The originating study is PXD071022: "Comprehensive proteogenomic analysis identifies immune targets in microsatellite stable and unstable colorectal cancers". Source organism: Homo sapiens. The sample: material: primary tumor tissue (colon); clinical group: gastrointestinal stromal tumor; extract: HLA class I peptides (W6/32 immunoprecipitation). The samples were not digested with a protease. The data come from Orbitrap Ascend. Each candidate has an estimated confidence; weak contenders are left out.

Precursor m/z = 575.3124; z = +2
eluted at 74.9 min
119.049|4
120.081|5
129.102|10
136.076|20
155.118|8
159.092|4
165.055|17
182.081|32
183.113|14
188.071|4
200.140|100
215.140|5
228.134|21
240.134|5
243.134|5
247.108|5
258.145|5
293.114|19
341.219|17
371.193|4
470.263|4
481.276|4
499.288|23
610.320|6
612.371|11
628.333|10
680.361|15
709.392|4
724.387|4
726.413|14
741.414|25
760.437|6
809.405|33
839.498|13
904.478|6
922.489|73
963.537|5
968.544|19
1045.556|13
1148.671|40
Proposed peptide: NLLEKQLEY
Posterior probability: 99%
Runners-up: none found
Modifications: none
Explained intensity: 69%
Cleavages seen: 6 of 8
Labelled peaks: 136.08 -> Imm-Y, 182.08 -> y1, 200.14 -> a2, 215.14 -> internal LE-CO, 228.13 -> b2, 240.13 -> internal EK-H2O, 243.13 -> internal LE, 258.15 -> internal EK, 293.11 -> y2-H2O, 341.22 -> b3, 371.19 -> internal QLE, 470.26 -> b4, 499.29 -> internal LEKQ, 680.36 -> y5, 709.39 -> b6-NH3, 726.41 -> b6, 809.41 -> y6, 839.50 -> b7, 904.48 -> y7-H2O, 922.49 -> y7, 968.54 -> b8